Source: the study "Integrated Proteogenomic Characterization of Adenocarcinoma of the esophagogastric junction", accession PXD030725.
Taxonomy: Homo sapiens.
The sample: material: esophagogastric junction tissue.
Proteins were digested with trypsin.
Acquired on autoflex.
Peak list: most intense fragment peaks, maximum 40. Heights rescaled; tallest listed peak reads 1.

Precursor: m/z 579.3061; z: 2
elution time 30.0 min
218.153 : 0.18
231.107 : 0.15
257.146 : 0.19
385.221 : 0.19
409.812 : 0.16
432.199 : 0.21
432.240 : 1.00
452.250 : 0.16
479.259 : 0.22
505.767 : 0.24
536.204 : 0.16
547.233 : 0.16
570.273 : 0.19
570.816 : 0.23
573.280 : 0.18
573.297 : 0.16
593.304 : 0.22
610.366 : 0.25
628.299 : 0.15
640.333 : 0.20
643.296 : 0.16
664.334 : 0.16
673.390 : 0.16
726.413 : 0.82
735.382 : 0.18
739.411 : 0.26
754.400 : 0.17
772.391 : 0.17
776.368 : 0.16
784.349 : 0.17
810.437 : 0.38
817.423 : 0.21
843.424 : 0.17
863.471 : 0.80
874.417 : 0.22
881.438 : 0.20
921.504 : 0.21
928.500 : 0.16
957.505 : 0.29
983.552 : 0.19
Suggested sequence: FFHDILHTK
Certainty: near certain, 98%
Alternative assignments: none found
Mods: none; Theoretical neutral mass: 1156.6029 Da; Bond coverage: 5 of 8; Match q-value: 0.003; Neutral mass: 1156.598 Da; Order not fixed by the main ion series: H7-K9
Assignments:
385.221 y3
726.413 y6
863.471 y7
432.240 y7^2
505.767 y8^2
432.199 b3
547.233 b4
479.259 int HDIL